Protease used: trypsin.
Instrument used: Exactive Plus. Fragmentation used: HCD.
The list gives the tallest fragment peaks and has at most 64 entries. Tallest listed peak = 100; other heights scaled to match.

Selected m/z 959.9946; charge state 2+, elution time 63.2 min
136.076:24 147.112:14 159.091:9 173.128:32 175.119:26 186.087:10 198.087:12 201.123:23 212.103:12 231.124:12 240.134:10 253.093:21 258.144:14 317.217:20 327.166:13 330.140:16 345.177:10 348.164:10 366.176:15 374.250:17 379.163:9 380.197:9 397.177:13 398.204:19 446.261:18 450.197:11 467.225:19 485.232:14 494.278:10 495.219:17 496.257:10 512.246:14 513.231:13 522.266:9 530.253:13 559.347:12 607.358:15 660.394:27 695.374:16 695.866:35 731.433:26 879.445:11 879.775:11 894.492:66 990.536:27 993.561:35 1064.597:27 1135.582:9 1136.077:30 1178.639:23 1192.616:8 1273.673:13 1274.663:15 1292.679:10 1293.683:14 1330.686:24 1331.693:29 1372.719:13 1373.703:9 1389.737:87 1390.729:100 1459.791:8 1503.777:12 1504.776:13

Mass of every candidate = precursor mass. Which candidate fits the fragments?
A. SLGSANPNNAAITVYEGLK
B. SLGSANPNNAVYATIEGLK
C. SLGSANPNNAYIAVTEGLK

Answer: B
b and y ion matches: 14 for A, 18 for B and 14 for C.

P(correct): 99%
Ions assigned: 147.112: y1, 317.217: y3, 446.261: y4, 559.347: y5, 660.394: y6, 731.433: y7, 894.492: y8, 993.561: y9, 1064.597: y10, 1178.639: y11, 1292.679: y12, 1389.737: y13, 695.374: y13++, 1503.777: y14, 201.123: b2, 258.144: b3, 345.177: b4, 530.253: b6, 1274.663: y12-H2O, 1372.719: y13-NH3, 240.134: b3-H2O, 327.166: b4-H2O, 398.204: b5-H2O, 512.246: b6-H2O, 513.231: b6-NH3, 173.128: a2, 186.087: int. AN, 212.103: int. NP, 330.140: int. GSAN, 136.076: immonium Y, 1293.683: y12 iso1, 1390.729: y13 iso1, 1504.776: y14 iso1